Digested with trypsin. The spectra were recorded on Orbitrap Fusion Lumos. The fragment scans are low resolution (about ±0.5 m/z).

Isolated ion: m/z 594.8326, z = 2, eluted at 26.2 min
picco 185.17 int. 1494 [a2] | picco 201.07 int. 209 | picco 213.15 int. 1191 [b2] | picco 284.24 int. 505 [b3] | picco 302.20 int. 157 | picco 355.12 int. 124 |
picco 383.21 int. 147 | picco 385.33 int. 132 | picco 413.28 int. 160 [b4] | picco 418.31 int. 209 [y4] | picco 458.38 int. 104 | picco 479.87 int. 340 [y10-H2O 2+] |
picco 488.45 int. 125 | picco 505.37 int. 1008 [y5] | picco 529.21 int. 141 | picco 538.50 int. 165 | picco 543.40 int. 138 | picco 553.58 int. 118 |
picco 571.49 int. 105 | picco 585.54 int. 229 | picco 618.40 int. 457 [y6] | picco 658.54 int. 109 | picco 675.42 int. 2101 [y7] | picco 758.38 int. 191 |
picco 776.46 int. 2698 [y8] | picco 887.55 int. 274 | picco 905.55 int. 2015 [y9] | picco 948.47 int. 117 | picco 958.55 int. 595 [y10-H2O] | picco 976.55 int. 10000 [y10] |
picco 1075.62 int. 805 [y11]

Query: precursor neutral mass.
That works out to 1187.651 Da: (m/z − 1.00728) × 2.

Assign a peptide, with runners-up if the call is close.
IVAETGISSGVR, probability 99%

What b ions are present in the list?
b2, b3 and b4.

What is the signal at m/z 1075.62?
The signal at m/z 1075.62 is annotated y11: the last 11 residues (VAETGISSGVR), charge 1+.

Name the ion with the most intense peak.
The signal at m/z 976.55 is annotated y10: the last 10 residues (AETGISSGVR), charge 1+.

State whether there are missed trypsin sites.
None present.